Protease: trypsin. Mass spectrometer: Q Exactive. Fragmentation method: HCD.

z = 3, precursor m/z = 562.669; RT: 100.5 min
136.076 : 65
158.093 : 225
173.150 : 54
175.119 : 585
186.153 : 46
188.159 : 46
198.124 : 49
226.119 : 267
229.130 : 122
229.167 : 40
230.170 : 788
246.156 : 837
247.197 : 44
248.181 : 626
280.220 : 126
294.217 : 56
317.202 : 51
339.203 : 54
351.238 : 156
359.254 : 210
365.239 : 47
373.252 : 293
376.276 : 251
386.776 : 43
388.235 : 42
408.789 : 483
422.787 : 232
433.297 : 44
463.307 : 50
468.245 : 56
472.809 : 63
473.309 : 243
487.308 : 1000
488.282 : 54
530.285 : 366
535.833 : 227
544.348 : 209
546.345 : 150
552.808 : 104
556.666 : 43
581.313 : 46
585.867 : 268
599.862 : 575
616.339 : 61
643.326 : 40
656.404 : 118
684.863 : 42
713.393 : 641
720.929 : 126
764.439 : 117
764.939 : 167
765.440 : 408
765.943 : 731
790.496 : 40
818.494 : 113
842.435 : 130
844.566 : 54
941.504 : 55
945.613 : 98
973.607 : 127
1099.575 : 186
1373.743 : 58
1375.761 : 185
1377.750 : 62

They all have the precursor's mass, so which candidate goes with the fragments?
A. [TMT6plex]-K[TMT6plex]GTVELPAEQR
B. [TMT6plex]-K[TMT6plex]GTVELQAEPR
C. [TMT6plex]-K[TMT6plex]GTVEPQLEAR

Candidate C. How many b and y ions does each candidate match? 11 for A, 11 for B and 18 for C.

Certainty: firm, 99%
Fragment matches:
158.093 y(1)-NH3
175.119 y(1)
198.124 int. PQ-CO
226.119 int. PQ
229.130 y(2)-NH3
230.170 cleaved tag
246.156 y(2)
294.217 b(1)^2
339.203 int. PQL
373.252 b(3)^2
422.787 b(4)^2
468.245 int. EPQL
487.308 b(5)^2
488.282 y(4)
535.833 b(6)^2
556.666 p-H2O^3
599.862 b(7)^2
616.339 y(5)
656.404 b(8)^2
713.393 y(6)
720.929 b(9)^2
842.435 y(7)
844.566 b(4)
941.504 y(8)
945.613 a(5)
973.607 b(5)
1099.575 y(10)